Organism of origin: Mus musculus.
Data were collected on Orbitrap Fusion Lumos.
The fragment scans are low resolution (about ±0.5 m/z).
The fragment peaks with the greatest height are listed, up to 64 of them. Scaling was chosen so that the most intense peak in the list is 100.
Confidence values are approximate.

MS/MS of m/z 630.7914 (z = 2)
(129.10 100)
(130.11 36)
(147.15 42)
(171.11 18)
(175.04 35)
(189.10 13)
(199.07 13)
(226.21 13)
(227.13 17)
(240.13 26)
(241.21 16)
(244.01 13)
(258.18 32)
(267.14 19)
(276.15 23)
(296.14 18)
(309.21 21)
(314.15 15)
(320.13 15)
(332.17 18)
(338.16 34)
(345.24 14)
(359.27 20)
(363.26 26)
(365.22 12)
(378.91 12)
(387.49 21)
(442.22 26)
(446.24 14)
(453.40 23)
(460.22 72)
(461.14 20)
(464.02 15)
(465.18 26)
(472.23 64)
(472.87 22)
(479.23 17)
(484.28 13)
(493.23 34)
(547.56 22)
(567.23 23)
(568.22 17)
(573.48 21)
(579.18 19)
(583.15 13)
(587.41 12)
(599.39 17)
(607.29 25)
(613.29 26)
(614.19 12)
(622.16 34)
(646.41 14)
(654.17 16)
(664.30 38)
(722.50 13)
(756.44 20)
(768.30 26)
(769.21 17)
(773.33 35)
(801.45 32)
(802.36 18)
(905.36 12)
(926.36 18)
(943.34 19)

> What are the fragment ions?
147.15 (y_1), 276.15 (y_2), 363.26 (y_3), 460.22 (y_4), 768.30 (y_7), 905.36 (y_8), 453.40 (y_8++), 493.23 (b_4), 607.29 (b_5), 664.30 (b_6), 801.45 (b_7), 129.10 (y_1-H2O), 258.18 (y_2-H2O), 442.22 (y_4-H2O), 338.16 (b_3-H2O), 465.18 (a_4), 622.16 (p-H2O++), 461.14 (y_4 M+1), 802.36 (b_7 M+1)

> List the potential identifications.
[Ammonia-loss]-QLMHNGHPSEK, 99%